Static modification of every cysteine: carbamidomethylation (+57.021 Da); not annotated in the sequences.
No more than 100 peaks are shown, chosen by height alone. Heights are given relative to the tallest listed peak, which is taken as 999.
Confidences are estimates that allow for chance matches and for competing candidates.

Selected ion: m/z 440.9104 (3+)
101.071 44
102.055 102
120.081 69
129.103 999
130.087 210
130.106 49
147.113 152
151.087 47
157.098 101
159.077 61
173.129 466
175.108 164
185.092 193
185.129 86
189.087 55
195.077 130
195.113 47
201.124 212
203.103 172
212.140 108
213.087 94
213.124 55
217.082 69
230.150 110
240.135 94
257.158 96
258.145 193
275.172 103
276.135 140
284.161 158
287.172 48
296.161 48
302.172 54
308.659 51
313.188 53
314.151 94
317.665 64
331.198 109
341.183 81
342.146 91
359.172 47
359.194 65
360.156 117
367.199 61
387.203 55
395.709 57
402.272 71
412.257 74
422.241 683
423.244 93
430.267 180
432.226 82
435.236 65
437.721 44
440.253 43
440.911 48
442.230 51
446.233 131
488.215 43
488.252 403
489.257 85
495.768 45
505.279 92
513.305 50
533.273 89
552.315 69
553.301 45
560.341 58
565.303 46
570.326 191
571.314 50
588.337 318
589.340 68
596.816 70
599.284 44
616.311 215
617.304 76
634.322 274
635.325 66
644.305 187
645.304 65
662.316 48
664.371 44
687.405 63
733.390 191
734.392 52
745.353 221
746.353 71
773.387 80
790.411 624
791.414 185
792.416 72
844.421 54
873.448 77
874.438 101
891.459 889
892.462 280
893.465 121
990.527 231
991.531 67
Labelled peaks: 147.113 -> y1 +K; 175.108 -> y3^2 +TT; 596.816 -> y10^2; 230.150 -> b2 +KT; 422.241 -> b7^2; 129.103 -> y1-H2O; 130.087 -> y1-NH3; 331.198 -> y3-H2O; 212.140 -> b2-H2O; 213.124 -> b2-NH3; 284.161 -> b3-NH3; 435.236 -> precursor-NH3^3; 440.911 -> precursor^3; 102.055 -> imm(E); 130.106 -> y1-H2O M+1
Interpretation: KTALLW(ox)NETTK 99%
Formula: C59H97N15O19
Monoisotopic mass: 1319.7085 Da
Mass error: +0.6 ppm
Share of listed intensity explained: 23%
Backbone bonds with an ion: 5 of 10
Precursor neutral mass: 1319.709 Da

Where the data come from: Taxonomy: Borreliella burgdorferi.